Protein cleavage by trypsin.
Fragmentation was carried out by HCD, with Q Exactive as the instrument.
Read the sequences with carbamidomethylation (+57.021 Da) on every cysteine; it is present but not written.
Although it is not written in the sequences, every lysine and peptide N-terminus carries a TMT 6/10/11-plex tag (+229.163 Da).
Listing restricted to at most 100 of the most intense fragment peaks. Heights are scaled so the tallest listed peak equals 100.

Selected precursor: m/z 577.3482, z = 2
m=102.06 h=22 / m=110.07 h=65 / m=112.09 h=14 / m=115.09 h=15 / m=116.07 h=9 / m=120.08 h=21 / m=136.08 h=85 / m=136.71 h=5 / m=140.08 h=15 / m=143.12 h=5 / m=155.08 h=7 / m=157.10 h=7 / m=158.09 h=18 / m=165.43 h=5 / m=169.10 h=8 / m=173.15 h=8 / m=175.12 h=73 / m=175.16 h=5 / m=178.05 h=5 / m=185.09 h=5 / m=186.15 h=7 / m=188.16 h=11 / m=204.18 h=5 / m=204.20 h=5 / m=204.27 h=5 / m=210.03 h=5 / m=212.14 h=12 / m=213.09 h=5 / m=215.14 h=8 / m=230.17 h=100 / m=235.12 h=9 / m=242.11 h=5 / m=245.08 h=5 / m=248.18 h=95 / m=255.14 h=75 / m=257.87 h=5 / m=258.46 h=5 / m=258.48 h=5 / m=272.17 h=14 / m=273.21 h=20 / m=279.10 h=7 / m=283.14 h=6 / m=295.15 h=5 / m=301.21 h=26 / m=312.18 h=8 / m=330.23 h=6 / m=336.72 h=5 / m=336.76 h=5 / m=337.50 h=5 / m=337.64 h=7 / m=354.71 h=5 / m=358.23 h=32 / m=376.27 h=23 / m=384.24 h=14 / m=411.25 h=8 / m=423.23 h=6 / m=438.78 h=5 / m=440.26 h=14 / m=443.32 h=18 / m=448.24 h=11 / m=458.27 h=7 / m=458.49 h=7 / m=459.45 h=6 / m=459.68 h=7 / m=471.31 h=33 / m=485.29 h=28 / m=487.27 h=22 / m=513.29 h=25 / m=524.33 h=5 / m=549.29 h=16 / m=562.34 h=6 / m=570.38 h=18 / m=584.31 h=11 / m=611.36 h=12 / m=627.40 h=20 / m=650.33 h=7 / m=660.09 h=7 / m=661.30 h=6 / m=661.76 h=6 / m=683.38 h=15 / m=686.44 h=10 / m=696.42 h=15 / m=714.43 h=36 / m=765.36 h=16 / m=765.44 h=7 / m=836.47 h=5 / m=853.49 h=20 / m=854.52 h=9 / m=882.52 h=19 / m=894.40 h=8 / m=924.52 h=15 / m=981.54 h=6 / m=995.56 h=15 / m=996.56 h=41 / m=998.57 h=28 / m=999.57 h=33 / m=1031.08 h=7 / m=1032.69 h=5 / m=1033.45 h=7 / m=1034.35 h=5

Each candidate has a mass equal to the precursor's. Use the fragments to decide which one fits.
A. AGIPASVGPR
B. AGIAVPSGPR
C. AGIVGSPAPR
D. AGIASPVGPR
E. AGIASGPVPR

C. Matches among the b and y ions: 8 for A, 9 for B, 13 for C, 8 for D and 8 for E.

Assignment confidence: 99%
Matched peaks: 175.12 (y(1)), 272.17 (y(2)), 440.26 (y(4)), 584.31 (y(6)), 683.38 (y(7)), 853.49 (y(9)), 301.21 (b(1)), 358.23 (b(2)), 471.31 (b(3)), 570.38 (b(4)), 627.40 (b(5)), 714.43 (b(6)), 882.52 (b(8)), 158.09 (y(1)-NH3), 255.14 (y(2)-NH3), 423.23 (y(4)-NH3), 836.47 (y(9)-NH3), 696.42 (b(6)-H2O), 273.21 (a(1)), 330.23 (a(2)), 443.32 (a(3)), 686.44 (a(6)), 854.52 (a(8)), 242.11 (internal-GSP), 112.09 (Imm-R-NH3), 230.17 (whole tag)